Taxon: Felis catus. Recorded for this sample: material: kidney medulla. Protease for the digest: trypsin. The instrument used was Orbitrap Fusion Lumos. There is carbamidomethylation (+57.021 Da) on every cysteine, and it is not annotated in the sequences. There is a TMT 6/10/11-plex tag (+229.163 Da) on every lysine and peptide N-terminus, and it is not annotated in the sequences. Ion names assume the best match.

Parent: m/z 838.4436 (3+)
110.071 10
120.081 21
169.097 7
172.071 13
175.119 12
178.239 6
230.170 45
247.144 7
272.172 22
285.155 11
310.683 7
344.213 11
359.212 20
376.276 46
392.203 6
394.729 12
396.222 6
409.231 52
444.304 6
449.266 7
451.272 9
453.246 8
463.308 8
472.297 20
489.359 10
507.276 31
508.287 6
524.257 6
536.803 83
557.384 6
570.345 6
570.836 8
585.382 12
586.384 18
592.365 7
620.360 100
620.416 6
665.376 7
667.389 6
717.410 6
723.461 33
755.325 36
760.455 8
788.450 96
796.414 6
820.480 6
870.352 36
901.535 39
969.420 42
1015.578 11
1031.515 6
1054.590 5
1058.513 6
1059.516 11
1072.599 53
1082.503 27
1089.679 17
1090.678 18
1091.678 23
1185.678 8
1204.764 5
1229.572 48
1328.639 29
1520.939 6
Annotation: 175.12 is y1+ | 272.17 is y2+ | 409.23 is y3+ | 524.26 is y4+ | 755.33 is y6+ | 870.35 is y7+ | 969.42 is y8+ | 1082.50 is y9+ | 1229.57 is y10+ | 1328.64 is y11+ | 344.21 is b1+ | 507.28 is b2+ | 620.36 is b3+ | 717.41 is b4+ | 788.45 is b5+ | 901.54 is b6+ | 1015.58 is b7+ | 1072.60 is b8+ | 1185.68 is b9+ | 392.20 is y3-NH3+ | 1054.59 is b8-H2O+ | 592.37 is a3+ | 760.46 is a5+ | 169.10 is int. PA | 172.07 is int. NG | 247.14 is int. VF | 285.16 is int. ING | 396.22 is int. PAIN | 453.25 is int. PAING | 110.07 is Imm-H | 120.08 is Imm-F | 230.17 is cleaved tag
Proposed sequence: NYLPAINGIVFLVDCADHPR (very high)
Modifications: only the fixed ones
Elemental formula: C111[13C]4H178N29[15N]O31S
Theoretical neutral mass: 2512.3100 Da
Bonds covered: 18 of 19
Protein: small monomeric GTPase (SAR1A, A0ABI7YVS7)
Protein positions: 88-107
Measured neutral mass: 2512.309 Da
Residues whose order the peaks leave open: C15-A16